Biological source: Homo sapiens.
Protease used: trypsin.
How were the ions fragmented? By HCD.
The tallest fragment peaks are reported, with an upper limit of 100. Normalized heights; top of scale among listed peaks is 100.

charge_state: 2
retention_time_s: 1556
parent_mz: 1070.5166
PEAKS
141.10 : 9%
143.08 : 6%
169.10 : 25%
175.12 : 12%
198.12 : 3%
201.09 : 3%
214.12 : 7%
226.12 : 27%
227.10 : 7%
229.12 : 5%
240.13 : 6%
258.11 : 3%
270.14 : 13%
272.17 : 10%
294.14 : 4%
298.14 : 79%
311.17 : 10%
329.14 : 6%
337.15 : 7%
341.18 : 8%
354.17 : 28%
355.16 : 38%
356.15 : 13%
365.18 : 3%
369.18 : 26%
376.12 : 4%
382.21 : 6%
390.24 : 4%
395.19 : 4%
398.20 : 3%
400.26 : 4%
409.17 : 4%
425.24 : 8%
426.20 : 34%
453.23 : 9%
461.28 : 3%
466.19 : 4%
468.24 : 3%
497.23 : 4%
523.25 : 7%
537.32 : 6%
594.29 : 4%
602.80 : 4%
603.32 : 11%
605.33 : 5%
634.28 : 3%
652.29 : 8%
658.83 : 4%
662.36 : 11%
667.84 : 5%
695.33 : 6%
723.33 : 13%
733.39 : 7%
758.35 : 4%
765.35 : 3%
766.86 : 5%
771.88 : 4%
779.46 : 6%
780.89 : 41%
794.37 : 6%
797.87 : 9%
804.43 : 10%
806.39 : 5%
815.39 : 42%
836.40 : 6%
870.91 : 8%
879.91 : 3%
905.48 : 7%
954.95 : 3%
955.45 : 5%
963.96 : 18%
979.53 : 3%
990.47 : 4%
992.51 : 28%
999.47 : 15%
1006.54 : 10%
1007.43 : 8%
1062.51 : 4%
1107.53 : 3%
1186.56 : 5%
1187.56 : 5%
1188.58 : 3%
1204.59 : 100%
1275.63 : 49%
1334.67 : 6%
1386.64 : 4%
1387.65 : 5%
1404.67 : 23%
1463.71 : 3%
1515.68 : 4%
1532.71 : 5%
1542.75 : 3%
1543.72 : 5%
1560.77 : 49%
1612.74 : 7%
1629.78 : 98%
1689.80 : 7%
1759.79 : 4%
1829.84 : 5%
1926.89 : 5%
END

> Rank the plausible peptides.
(+43.01)-VAPAEPQEAPDSTAAGGSASKR, probability 0.99

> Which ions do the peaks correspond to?
y1+ 175.12
y3+ 390.24
y4+ 461.28
y6+ 605.33
y7+ 662.36
y8+ 733.39
y9+ 804.43
y10+ 905.48
y11+ 992.51
y13+ 1204.59
y13++ 602.80
y14+ 1275.63
y15+ 1404.67
y16++ 766.86
y17+ 1629.78
y17++ 815.39
y18++ 879.91
y20++ 963.96
y21++ 999.47
b1+ 143.08
b2+ 214.12
b3+ 311.17
b4+ 382.21
y13-NH3+ 1187.56
y13-NH3++ 594.29
y15-NH3+ 1387.65
y16-NH3++ 758.35
y17-NH3+ 1612.74
y17-H2O++ 806.39
y18-H2O++ 870.91
y20-H2O++ 954.95
y20-NH3++ 955.45
y21-H2O++ 990.47
int AP-CO 141.10
int AP 169.10
int PQ-CO 198.12
int AE 201.09
int PQ 226.12
int EP 227.10
int APA 240.13
int QE 258.11
int PAE 298.14
int QEA 329.14
int EPQ-H2O 337.15
int EPQ 355.16
int APAE 369.18
int PAEP 395.19
int AEPQ 426.20
int PAEPQ 523.25
int PAEPQE 652.29

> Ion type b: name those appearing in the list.
b1, b2, b3 and b4.

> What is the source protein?
Triokinase/FMN cyclase (TKFC, Q3LXA3), residues 352 to 373.

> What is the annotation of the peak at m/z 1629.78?
That's y17+ at m/z 1629.78, in other words the last 17 residues (PQEAPDSTAAGGSASKR), charge 1+.